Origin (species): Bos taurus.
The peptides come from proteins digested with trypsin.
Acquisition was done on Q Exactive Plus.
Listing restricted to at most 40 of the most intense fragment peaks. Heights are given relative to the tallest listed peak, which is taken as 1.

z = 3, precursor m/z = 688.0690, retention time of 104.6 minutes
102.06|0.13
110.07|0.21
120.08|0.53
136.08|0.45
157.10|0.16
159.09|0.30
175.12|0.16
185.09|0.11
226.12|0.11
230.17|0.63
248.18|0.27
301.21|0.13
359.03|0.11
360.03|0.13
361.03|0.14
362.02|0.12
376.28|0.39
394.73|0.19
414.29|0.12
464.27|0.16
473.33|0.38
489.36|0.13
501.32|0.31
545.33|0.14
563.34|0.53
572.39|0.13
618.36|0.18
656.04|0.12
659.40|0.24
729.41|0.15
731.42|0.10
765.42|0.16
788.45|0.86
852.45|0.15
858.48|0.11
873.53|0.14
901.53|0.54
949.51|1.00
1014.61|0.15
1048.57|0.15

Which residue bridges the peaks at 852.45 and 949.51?
Spacing 97.06 -> proline (P), residue mass 97.05.

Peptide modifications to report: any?
Yes. Modification list: a TMT 6/10/11-plex tag on the N-terminus.

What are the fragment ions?
y1 175.12, y6 618.36, y7 765.42, y8 852.45, y9 949.51, y10 1048.57, b2 464.27, b3 563.34, b5 731.42, b6 788.45, b7 901.53, b8 1014.61, b3-H2O 545.33, int(PS-CO) 157.10, int(PS) 185.09, int(PAG) 226.12, imm. F 120.08, tag ion 230.17

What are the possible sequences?
(tmt)-FSVPAGILVPSFGTLTAR
Confidence: 0.99
Lower-ranked matches: n/a

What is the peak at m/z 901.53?
m/z 901.53: b7, the first 7 residues (FSVPAGI), charge 1+.

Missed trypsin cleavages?
There are none.

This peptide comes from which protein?
Apolipoprotein B (APOB, E1BNR0), residues 3861 to 3878.